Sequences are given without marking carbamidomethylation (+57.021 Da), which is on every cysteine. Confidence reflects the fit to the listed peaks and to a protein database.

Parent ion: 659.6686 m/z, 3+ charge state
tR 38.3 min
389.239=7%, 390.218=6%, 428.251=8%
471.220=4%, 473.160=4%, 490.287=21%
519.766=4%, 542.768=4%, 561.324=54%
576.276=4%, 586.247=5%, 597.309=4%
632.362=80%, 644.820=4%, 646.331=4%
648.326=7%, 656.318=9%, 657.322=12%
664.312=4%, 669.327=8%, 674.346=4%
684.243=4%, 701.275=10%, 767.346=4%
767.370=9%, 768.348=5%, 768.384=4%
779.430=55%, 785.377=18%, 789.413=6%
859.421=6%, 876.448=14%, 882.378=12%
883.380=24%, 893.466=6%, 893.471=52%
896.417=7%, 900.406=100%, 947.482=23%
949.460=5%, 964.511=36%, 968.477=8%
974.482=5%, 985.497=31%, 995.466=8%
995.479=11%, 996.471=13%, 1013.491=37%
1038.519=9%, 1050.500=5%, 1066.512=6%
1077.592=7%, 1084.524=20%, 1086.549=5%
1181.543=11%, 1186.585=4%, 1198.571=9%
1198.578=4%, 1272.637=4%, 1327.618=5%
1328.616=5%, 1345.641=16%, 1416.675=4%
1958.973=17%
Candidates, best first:
1. AKLDDNQDLANFAATLEK | confident
Bonds covered: 11 of 17
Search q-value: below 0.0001
Protein's organism: Caulobacter vibrioides
Measured neutral mass: 1975.984 Da
Assigned peaks: 389.239 is y3 | 390.218 is y7++ | 428.251 is b4 | 471.220 is int NQDL | 473.160 is int DDNQ | 490.287 is y4 | 542.768 is b10++ | 561.324 is y5 | 632.362 is y6 | 657.322 is b6 | 664.312 is b12-H2O++ | 767.370 is b7-H2O | 768.348 is b7-NH3 | 779.430 is y7 | 785.377 is b7 | 876.448 is y8-NH3 | 883.380 is b8-NH3 | 893.471 is y8 | 900.406 is b8 | 947.482 is y9-NH3 | 964.511 is y9 | 985.497 is a9 | 995.479 is b9-H2O | 996.471 is b9-NH3 | 1013.491 is b9 | 1066.512 is b10-H2O | 1077.592 is y10 | 1084.524 is b10 | 1181.543 is b11-NH3 | 1198.571 is b11 | 1327.618 is b12-H2O | 1328.616 is b12-NH3 | 1345.641 is b12 | 1416.675 is b13

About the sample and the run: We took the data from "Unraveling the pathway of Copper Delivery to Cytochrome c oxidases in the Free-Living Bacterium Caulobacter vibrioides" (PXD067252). Organism(s): Caulobacter vibrioides NA1000. Recorded for this sample: strain: NA1000; material: whole cells. Peptides were produced with trypsin as the protease. MS instrument: timsTOF Pro.